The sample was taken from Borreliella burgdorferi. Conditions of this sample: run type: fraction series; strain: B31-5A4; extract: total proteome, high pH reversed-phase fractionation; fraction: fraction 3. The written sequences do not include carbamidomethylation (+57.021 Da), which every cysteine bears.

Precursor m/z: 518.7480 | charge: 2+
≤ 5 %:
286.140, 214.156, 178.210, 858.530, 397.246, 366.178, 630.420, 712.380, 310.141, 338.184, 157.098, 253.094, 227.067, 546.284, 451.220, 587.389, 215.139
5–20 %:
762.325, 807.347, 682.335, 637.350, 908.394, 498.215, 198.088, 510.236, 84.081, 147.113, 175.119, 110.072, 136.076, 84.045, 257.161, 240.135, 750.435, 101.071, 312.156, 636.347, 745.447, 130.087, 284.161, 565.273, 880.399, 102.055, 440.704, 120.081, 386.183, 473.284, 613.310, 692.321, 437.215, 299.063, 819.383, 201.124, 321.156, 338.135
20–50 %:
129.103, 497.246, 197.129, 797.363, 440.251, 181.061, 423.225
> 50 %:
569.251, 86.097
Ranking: no reliable match
Measured neutral mass: 1035.481 Da